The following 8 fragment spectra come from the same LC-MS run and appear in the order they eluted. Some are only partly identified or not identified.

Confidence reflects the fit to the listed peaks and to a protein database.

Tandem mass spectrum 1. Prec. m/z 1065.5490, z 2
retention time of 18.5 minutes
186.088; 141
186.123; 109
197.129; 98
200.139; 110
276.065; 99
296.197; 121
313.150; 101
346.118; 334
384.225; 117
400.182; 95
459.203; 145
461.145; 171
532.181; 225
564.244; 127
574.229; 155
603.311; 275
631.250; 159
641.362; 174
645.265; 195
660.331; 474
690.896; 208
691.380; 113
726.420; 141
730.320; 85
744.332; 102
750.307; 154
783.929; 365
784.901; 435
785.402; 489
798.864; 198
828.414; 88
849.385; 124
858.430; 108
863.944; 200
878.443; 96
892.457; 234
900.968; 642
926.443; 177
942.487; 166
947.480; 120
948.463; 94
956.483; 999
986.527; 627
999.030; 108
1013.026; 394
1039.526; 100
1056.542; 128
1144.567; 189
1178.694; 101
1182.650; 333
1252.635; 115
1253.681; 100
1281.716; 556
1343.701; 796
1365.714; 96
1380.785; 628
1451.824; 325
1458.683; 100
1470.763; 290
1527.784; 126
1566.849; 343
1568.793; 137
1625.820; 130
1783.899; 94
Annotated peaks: [(956.483, "b19 2+"), (1380.785, "b14"), (986.527, "b10"), (1281.716, "b13"), (660.331, "b7"), (1013.026, "b20 2+"), (783.929, "b16 2+"), (1566.849, "b16"), (346.118, "internal C[Carbamidomethyl]GQ"), (1182.650, "b12"), (1451.824, "b15"), (1470.763, "y14"), (892.457, "b18 2+"), (690.896, "b14 2+"), (863.944, "b17 2+"), (1144.567, "y11"), (641.362, "b13 2+"), (461.145, "internal DC[Carbamidomethyl]GQ"), (750.307, "y7"), (459.203, "internal C[Carbamidomethyl]GQL"), (186.088, "internal GQ"), (726.420, "b15 2+"), (1056.542, "parent-H2O 2+"), (564.244, "y5"), (849.385, "y8"), (296.197, "internal PVV"), (947.480, "b19-H2O 2+"), (384.225, "internal K[Carbamidomethyl]PT"), (858.430, "b9"), (313.150, "b4-H2O"), (276.065, "internal DC[Carbamidomethyl]"), (197.129, "internal PV"), (400.182, "b5-H2O"), (1783.899, "b18")]
Proposed peptide: VGSSSGK[Carbamidomethyl]PTKPVVVADC[Carbamidomethyl]GQLS [fair, 65%] or something unlisted [speculative, 35%]

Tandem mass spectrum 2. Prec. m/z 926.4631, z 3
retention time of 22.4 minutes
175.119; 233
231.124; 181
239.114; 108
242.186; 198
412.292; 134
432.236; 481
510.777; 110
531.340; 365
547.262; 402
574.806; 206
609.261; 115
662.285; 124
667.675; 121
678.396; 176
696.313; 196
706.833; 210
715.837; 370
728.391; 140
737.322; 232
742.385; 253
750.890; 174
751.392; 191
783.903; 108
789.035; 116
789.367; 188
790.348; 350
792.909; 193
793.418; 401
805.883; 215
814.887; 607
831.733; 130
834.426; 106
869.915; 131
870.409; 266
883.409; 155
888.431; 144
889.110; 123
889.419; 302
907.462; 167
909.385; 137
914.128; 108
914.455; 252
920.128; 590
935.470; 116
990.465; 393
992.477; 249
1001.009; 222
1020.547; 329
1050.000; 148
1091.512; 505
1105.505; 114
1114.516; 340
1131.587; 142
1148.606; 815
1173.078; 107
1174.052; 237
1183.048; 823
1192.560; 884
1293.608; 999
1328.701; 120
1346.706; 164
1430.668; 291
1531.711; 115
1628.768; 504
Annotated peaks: [(1293.608, "y11"), (1192.560, "y10"), (1183.048, "y20 2+"), (1148.606, "b10"), (814.887, "y14 2+"), (920.128, "parent-H2O 3+"), (1091.512, "y9"), (1628.768, "y14"), (432.236, "y3"), (547.262, "y4"), (793.418, "b7"), (990.465, "y8"), (715.837, "y12 2+"), (531.340, "b5-H2O"), (790.348, "y6"), (1114.516, "y19 2+"), (1020.547, "b9"), (889.419, "y7"), (1430.668, "y12"), (870.409, "y15-NH3 2+"), (742.385, "b13 2+"), (992.477, "y17 2+"), (175.119, "y1"), (805.883, "y14-H2O 2+"), (706.833, "y12-H2O 2+"), (574.806, "b10 2+"), (242.186, "internal LK"), (792.909, "b14 2+"), (678.396, "b6"), (907.462, "b8"), (1346.706, "b12"), (1050.000, "y18 2+"), (888.431, "y23 3+"), (1131.587, "b10-NH3"), (412.292, "b4"), (869.915, "y15-H2O 2+"), (831.733, "y21 3+"), (662.285, "y5"), (1328.701, "b12-H2O"), (1531.711, "y13"), (1105.505, "y19-H2O 2+"), (510.777, "b9 2+"), (783.903, "b14-H2O 2+"), (239.114, "internal TH"), (1173.078, "b21 2+"), (834.426, "b15-H2O 2+")]
Proposed peptide: IGLKHEDNIQPTHTTTTVQDDAWR at M+1 [firm, 99%]

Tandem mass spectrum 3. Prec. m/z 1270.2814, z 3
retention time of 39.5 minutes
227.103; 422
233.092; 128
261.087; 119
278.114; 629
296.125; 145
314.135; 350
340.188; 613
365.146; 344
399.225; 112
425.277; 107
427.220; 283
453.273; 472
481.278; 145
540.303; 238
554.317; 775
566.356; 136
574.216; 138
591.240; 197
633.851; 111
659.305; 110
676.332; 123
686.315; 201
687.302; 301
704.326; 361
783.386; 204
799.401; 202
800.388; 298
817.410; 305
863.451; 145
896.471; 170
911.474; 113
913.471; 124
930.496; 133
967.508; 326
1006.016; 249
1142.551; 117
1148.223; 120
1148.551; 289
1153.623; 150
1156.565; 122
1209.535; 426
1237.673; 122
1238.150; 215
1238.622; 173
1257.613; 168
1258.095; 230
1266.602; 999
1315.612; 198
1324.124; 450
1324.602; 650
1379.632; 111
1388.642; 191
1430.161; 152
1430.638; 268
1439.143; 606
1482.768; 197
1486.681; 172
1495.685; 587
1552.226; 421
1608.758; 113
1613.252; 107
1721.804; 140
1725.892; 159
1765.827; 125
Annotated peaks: [(1266.602, "y23 2+"), (554.317, "y4"), (278.114, "b2"), (340.188, "internal PEI"), (1495.685, "b13"), (453.273, "internal PEII"), (1324.124, "y24 2+"), (227.103, "internal PE"), (704.326, "b6"), (314.135, "internal SPE"), (365.146, "b3"), (967.508, "y8"), (817.410, "b7"), (687.302, "b6-NH3"), (800.388, "b7-NH3"), (1148.551, "y31 3+ iso1"), (427.220, "internal SPEI"), (1430.638, "y26-NH3 2+"), (1006.016, "y18 2+"), (1258.095, "y23-NH3 2+"), (783.386, "y6"), (799.401, "y14 2+"), (686.315, "b6-H2O"), (1315.612, "b12-NH3"), (591.240, "b5"), (1482.768, "y13"), (1388.642, "y25 2+"), (896.471, "y7"), (1257.613, "b11-H2O"), (1725.892, "y15"), (1430.161, "y26-H2O 2+"), (863.451, "y15 2+"), (296.125, "internal SPE-H2O"), (574.216, "b5-NH3"), (566.356, "internal PEIII"), (930.496, "b8"), (913.471, "b8-NH3"), (676.332, "a6"), (1156.565, "y21 2+"), (1148.223, "y31 3+"), (261.087, "b2-NH3"), (1379.632, "y25-H2O 2+"), (633.851, "y11 2+")]
Proposed peptide: YNSPEIIITEN[Deamidated]GYGEDLGDKDTDLSVALNDHNRK at M+2 [good, 90%]

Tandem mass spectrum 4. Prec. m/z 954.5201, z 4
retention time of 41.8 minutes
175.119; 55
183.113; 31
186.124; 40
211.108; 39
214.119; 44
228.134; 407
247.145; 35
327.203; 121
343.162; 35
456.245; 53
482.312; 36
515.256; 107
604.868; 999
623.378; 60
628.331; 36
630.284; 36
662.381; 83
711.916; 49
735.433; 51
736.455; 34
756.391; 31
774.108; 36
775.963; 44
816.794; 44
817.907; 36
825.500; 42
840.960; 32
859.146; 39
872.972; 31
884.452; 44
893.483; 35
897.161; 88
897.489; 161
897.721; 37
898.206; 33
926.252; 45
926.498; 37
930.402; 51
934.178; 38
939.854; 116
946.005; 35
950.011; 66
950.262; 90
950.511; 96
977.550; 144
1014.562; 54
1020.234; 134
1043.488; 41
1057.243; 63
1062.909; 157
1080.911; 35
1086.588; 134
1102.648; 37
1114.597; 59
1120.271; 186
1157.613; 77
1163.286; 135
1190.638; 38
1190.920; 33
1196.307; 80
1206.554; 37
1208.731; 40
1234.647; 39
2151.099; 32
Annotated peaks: [(604.868, "y11 2+"), (228.134, "b2"), (1120.271, "y30 3+"), (897.489, "y32 4+"), (1062.909, "y28 3+"), (977.550, "y26 3+"), (1163.286, "y31 3+"), (1020.234, "y27 3+"), (1086.588, "y29 3+"), (327.203, "b3"), (939.854, "y25 3+"), (950.511, "parent-NH3 4+ iso2"), (950.262, "parent-NH3 4+ iso1"), (897.161, "y24 3+"), (662.381, "y12 2+"), (1196.307, "y32 3+"), (950.011, "parent-NH3 4+"), (175.119, "y1"), (456.245, "b4"), (735.433, "y20 3+"), (711.916, "y13 2+"), (884.452, "b8"), (214.119, "internal NV"), (775.963, "y14 2+"), (825.500, "y15 2+"), (1208.731, "y11"), (186.124, "internal NV-CO"), (859.146, "y23 3+"), (211.108, "b2-NH3"), (1102.648, "y20 2+"), (628.331, "b6"), (482.312, "y4"), (343.162, "internal NVE"), (756.391, "b7")]
Proposed peptide: INVETAQQLQNQQDNRGNIVKVN[Deamidated]GPFGVIRPPLR at M+1 [fair, 70%] or INVETAQQLQN[Deamidated]QQDNRGNIVKVN[Deamidated]GPFGVIRPPLR [speculative, 5%] or something unlisted [speculative, 25%]

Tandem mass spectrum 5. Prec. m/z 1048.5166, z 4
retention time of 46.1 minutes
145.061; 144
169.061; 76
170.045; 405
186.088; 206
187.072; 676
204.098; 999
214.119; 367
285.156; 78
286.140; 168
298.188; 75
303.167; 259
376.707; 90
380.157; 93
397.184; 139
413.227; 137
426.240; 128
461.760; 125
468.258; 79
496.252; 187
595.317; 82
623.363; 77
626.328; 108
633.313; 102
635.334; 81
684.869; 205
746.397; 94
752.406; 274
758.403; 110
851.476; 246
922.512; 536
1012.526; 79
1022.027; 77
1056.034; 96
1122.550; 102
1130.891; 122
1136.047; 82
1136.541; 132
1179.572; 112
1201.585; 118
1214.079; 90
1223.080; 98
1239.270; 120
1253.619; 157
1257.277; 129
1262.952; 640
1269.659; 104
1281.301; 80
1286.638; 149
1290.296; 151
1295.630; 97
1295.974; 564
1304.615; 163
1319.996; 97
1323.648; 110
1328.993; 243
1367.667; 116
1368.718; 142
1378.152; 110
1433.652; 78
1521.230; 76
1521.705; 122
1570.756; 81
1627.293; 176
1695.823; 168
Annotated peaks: [(204.098, "y2"), (187.072, "y2-NH3"), (1262.952, "b35 3+"), (1295.974, "b36 3+"), (922.512, "b9"), (214.119, "internal VN"), (752.406, "b7"), (303.167, "y3"), (851.476, "b8"), (1328.993, "b37 3+"), (186.088, "y2-H2O"), (684.869, "b13 2+"), (496.252, "internal PNGGAV"), (1627.293, "b29 2+"), (286.140, "y3-NH3"), (1695.823, "b30 2+"), (1304.615, "b23 2+"), (1368.718, "b13"), (397.184, "internal PNGGA"), (413.227, "b4"), (1136.541, "b20 2+ iso1"), (426.240, "b8 2+"), (461.760, "b9 2+"), (1130.891, "b30 3+"), (1239.270, "b34 3+"), (1179.572, "b21 2+"), (758.403, "b14 2+"), (1378.152, "b24 2+"), (626.328, "b12-H2O 2+"), (1269.659, "b12"), (1223.080, "b22 2+"), (1056.034, "b19 2+"), (1214.079, "b22-H2O 2+"), (376.707, "b7 2+"), (1136.047, "b20 2+"), (1570.756, "b28 2+"), (635.334, "b12 2+"), (285.156, "y3-H2O"), (623.363, "b6"), (1521.230, "b27 2+")]
Proposed peptide: RAGQPIEVAPSYVFLAC[Carbamidomethyl]NHC[Carbamidomethyl]SSYFTGQVLHPNGGAVVNA at M+3 [fair, 65%] or RAGQPIEVAPSYVFLAC[Carbamidomethyl]NHC[Carbamidomethyl]SSYFTGQVLHPN[Deamidated]GGAVVNA at M+2 [speculative, 30%]

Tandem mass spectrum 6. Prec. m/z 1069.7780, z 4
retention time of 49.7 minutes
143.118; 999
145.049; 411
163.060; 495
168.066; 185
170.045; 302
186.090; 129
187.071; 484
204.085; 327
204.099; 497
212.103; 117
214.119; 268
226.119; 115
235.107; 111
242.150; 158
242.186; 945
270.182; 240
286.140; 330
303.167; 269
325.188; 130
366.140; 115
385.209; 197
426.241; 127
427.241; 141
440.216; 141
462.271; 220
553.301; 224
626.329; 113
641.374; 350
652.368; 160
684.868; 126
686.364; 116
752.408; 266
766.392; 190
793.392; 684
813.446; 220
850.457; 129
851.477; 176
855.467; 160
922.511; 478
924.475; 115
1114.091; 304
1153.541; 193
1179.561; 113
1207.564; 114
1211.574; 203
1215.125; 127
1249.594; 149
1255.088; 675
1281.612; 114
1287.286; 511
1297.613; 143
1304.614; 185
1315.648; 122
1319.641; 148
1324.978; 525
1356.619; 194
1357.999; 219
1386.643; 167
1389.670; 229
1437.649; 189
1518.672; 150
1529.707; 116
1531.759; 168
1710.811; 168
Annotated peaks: [(1324.978, "b36 3+"), (1287.286, "b35 3+"), (204.099, "y2"), (187.071, "y2-NH3"), (922.511, "b9"), (286.140, "y3-NH3"), (303.167, "y3"), (752.408, "b7"), (553.301, "y11 2+"), (1357.999, "b37 3+"), (1211.574, "b32 3+"), (1304.614, "b23 2+"), (851.477, "b8"), (1710.811, "b30 2+"), (855.467, "y9"), (1249.594, "b34 3+"), (440.216, "internal PN[Deamidated]GGL"), (427.241, "b4"), (325.188, "internal QPV"), (850.457, "b16 2+"), (186.090, "y2-H2O"), (426.241, "b8 2+"), (684.868, "b13 2+"), (1179.561, "b21 2+"), (626.329, "b12-H2O 2+")]
Proposed peptide: RAAQPVEVAPSYVFLAC[Carbamidomethyl]NHC[Carbamidomethyl]SSYYTGQILHPN[Deamidated]GGLIVNA at M+1 [good, 85%] or something unlisted [speculative, 15%]

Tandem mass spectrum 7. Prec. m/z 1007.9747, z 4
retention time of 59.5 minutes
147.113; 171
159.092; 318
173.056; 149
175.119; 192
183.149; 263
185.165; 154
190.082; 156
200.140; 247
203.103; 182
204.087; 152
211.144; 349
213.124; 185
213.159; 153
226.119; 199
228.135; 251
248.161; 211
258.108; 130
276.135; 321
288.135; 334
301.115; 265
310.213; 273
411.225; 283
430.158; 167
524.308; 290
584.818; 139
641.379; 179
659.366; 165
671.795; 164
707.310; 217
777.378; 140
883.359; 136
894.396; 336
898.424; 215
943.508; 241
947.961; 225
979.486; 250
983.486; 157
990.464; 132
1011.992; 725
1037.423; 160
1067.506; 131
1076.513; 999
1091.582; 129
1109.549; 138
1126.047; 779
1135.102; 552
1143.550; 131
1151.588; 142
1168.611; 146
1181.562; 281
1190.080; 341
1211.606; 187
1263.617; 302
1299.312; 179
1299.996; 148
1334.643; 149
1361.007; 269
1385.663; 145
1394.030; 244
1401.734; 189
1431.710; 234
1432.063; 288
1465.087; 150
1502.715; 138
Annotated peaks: [(1076.513, "y19 2+"), (1126.047, "y20 2+"), (1011.992, "y18 2+"), (1190.080, "y21 2+"), (288.135, "b3-H2O"), (159.092, "imm. W"), (1263.617, "y22 2+"), (524.308, "y4"), (411.225, "y3"), (1181.562, "y21-NH3 2+"), (301.115, "internal NEG"), (228.135, "internal GAV"), (947.961, "y16 2+"), (898.424, "y15 2+"), (248.161, "y2"), (147.113, "y1"), (983.486, "y17 2+"), (1334.643, "y24 2+"), (883.359, "b8"), (1067.506, "y19-H2O 2+"), (258.108, "internal EGA")]
Proposed peptide: ASFPEGFM[Oxidation]FGTATAAFQVEGAVNEGC[Carbamidomethyl]RGPSLWDIYTK at M+1 [good, 90%]

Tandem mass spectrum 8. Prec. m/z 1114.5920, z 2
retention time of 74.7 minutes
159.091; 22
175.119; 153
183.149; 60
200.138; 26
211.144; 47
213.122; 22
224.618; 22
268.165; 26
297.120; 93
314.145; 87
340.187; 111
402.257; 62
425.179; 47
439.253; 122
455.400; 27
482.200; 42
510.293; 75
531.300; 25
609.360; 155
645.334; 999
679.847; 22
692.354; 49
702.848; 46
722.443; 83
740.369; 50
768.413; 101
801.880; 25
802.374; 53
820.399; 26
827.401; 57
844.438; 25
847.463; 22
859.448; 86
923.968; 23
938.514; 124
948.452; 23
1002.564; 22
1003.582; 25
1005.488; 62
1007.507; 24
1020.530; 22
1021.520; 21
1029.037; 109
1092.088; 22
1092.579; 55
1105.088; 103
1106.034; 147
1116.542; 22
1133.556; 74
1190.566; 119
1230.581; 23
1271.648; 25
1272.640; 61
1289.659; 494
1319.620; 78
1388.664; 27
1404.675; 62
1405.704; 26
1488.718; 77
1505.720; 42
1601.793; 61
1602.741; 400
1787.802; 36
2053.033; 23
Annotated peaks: [(645.334, "y11 2+"), (1289.659, "y11"), (609.360, "b6"), (175.119, "y1"), (938.514, "b9"), (439.253, "internal PLEV"), (340.187, "internal PLE"), (1029.037, "y18 2+"), (1105.088, "parent-H2O 2+"), (859.448, "y15 2+"), (722.443, "b7"), (1488.718, "y13-NH3"), (510.293, "b5"), (402.257, "y3"), (1404.675, "y12"), (1272.640, "y11-NH3"), (1601.793, "y14-NH3"), (183.149, "internal LP-CO"), (827.401, "y7-NH3"), (740.369, "y6-NH3"), (211.144, "internal LP"), (702.848, "y12 2+"), (1505.720, "y13"), (268.165, "b3"), (531.300, "y4"), (1271.648, "y11-H2O"), (923.968, "y16 2+"), (1020.530, "y18-NH3 2+")]
Proposed peptide: GLPLEVITN[Deamidated]GFQISPEEARR at M+1 [good, 90%]

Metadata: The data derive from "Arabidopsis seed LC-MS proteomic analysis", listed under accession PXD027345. Organism: Arabidopsis thaliana. Freeze-dried seeds extracted in Tris/sucrose/KCl/MgCl2 buffer with cycloheximide and chloramphenicol; chloroform/methanol precipitation; tryptic digest; Oasis HLB SPE cleanup; nanoAcquity 2-D UPLC coupled to Q Exactive HF. Sample details: strain: Columbia-0; material: germinating seeds; genotype: wild type; extract: total protein, chloroform/methanol precipitation, tryptic digest. The peptides result from digestion with trypsin. How were the spectra acquired? On Q Exactive HF, using HCD.